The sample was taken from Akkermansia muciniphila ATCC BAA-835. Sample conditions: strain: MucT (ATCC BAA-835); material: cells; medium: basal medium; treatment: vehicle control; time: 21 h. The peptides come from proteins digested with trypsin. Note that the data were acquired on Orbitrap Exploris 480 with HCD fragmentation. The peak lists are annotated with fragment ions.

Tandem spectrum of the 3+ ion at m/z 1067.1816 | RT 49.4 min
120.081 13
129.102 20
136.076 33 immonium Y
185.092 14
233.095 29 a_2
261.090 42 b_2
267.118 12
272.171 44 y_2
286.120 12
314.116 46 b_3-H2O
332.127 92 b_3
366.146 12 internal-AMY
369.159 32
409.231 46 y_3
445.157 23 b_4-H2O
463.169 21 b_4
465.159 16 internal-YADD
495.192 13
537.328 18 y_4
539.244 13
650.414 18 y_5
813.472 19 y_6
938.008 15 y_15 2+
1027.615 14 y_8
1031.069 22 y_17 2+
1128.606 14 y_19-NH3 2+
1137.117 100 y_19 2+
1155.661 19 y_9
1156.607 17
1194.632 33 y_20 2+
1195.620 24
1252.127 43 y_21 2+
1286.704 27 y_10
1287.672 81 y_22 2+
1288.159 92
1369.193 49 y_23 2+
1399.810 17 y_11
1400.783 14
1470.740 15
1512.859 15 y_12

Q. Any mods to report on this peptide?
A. No, none.

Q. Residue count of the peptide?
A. Residue count: 27.

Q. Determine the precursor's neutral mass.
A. Applying (m/z − 1.00728) × 3 yields 3198.523 Da.

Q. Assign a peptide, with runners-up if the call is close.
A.
  EMAMYADDPDSVAYQLLMQTLYLKHPR (0.99)

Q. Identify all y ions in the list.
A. y2, y3, y4, y5, y6, y8, y9, y10, y11, y12, y15, y17, y19, y20, y21, y22 and y23.